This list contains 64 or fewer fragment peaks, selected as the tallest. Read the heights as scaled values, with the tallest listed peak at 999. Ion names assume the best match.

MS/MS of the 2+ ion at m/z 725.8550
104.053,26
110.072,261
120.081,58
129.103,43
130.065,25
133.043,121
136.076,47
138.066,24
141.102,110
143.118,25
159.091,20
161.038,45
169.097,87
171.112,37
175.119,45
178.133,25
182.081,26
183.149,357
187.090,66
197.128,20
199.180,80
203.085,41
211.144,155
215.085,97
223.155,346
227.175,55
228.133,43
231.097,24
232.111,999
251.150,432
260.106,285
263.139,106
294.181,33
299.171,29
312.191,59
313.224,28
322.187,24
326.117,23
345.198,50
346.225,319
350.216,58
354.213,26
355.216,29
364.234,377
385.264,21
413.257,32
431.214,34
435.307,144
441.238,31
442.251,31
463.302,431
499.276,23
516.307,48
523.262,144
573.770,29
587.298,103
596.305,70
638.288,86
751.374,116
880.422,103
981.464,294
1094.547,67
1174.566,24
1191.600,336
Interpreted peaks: y1 (175.119); y2 (322.187); y4 (523.262); y5 (638.288); y6 (751.374); y7 (880.422); y8 (981.464); y9 (1094.547); y10 (1191.600); y10²⁺ (596.305); b2 (260.106); y10-NH3 (1174.566); y10-H2O²⁺ (587.298); a1 (133.043); a2 (232.111); int PLT-H2O (294.181); int PLT (312.191); int PLTE (441.238); imm F (120.081)
Peptide call: C[+57.0215]VPLTELDSNFR [99%]
PTMs: carbamidomethylation on C1; Intensity explained: 41%; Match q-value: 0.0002; Measured neutral mass: 1449.695 Da

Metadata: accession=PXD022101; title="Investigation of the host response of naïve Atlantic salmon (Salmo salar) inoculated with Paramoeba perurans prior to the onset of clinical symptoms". Biological source: Salmo salar. Recorded for this sample: material: blood serum. enzyme=trypsin. How were the spectra acquired? On Q Exactive, using HCD.